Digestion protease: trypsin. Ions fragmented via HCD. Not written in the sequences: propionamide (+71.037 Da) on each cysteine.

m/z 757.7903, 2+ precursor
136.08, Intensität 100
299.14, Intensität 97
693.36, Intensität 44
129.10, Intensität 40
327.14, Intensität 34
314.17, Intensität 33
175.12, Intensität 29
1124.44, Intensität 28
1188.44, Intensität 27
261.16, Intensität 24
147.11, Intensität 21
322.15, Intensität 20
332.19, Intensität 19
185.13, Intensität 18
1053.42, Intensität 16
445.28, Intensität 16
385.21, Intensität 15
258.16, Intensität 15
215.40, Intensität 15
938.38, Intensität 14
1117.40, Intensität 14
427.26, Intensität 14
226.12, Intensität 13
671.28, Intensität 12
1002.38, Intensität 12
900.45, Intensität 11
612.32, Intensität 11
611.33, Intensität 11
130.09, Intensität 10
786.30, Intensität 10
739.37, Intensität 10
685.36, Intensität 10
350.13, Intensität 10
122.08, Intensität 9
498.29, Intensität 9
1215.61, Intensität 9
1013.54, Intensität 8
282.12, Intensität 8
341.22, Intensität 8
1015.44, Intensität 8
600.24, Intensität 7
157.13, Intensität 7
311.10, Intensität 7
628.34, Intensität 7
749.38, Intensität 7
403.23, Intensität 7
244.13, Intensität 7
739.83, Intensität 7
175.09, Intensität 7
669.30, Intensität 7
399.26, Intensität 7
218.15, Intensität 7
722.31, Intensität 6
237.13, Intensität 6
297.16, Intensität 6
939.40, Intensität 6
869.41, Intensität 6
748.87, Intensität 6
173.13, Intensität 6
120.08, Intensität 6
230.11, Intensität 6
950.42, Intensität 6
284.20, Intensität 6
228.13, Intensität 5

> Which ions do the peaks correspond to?
136.08  immonium Y
299.14  a2
327.14  b2
175.12  y1
1124.44  y10-CH4SO
1188.44  y10
322.15  y2
258.16  y2-CH4SO
938.38  y8-CH4SO
1117.40  y9
671.28  y5
1002.38  y8
786.30  y6
350.13  int YAD
722.31  y6-CH4SO

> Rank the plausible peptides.
YYADSEDAYDM[+15.9949]R (99%)